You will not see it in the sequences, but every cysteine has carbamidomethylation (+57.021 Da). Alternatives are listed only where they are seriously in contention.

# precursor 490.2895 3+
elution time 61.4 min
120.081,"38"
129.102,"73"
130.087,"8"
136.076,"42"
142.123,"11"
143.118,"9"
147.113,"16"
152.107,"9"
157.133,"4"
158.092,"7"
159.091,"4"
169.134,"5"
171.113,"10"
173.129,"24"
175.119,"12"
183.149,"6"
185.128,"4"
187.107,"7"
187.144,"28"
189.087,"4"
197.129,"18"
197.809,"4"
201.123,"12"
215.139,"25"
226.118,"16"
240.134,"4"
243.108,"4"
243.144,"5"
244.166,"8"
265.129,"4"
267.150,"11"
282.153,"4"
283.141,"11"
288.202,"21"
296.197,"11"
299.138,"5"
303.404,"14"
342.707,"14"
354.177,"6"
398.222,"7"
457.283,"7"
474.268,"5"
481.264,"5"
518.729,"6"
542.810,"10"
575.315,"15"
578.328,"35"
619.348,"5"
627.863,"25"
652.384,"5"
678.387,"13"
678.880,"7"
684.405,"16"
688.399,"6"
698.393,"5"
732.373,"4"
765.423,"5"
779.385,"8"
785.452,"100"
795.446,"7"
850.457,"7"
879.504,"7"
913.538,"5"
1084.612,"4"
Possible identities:
#1 LTVAGNKPITGEIR - almost certain, 99%
PTMs: none
Molecular formula: C64H113N19O20
Precursor error: +3.9 ppm
Cleavages seen: 10 of 13
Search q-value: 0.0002
From protein: Carbonic anhydrase (CA15, A0A1B0YD48)
Organism: Stylophora pistillata
Measured neutral mass: 1467.847 Da
Order taken from the database: G5-K7, G11-E12
Identified fragments:
120.081,"38" (?)
129.102,"73" (?)
130.087,"8" (?)
136.076,"42" (?)
142.123,"11" (?)
143.118,"9" (internal VA-28)
147.113,"16" (?)
152.107,"9" (?)
157.133,"4" (?)
158.092,"7" (y1-17)
159.091,"4" (?)
169.134,"5" (?)
171.113,"10" (internal VA)
173.129,"24" (internal TV-28)
175.119,"12" (y1)
183.149,"6" (?)
185.128,"4" (?)
187.107,"7" (?)
187.144,"28" (a2)
189.087,"4" (?)
197.129,"18" (b2-18)
197.809,"4" (?)
201.123,"12" (internal TV)
215.139,"25" (b2)
226.118,"16" (?)
240.134,"4" (?)
243.108,"4" (internal AGN)
243.144,"5" (internal NK)
244.166,"8" (?)
265.129,"4" (?)
267.150,"11" (?)
282.153,"4" (?)
283.141,"11" (?)
288.202,"21" (y2)
296.197,"11" (b3-18)
299.138,"5" (?)
303.404,"14" (?)
342.707,"14" (b7^2)
354.177,"6" (?)
398.222,"7" (?)
457.283,"7" (?)
474.268,"5" (y4)
481.264,"5" (?)
518.729,"6" (?)
542.810,"10" (y10^2)
575.315,"15" (y5)
578.328,"35" (y11^2)
619.348,"5" (y12-17^2)
627.863,"25" (y12^2)
652.384,"5" (?)
678.387,"13" (y13^2)
678.880,"7" (?)
684.405,"16" (b7)
688.399,"6" (y6)
698.393,"5" (?)
732.373,"4" (?)
765.423,"5" (?)
779.385,"8" (?)
785.452,"100" (y7)
795.446,"7" (?)
850.457,"7" (?)
879.504,"7" (?)
913.538,"5" (?)
1084.612,"4" (y10)

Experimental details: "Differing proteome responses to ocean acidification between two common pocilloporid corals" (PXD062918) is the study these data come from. Taxonomy: Stylophora pistillata. The study asks how two pocilloporid corals, Stylophora pistillata and Pocillopora damicornis, adjust their proteomes to ocean acidification. Colonies were kept for about two months in seawater at control (~480 ppm), moderate (~940 ppm) or high (~2800 ppm) pCO2, and whole-body tissue was analysed by label-free quantitative proteomics with three or more replicates per species and treatment. Recorded for this sample: material: whole body tissue; treatment: seawater pCO2 ~480 ppm (control); time: 62 days; medium: seawater at 28 C; method: Q Exactive HF, label-free. The peptides come from proteins digested with trypsin. Fragmentation | HCD.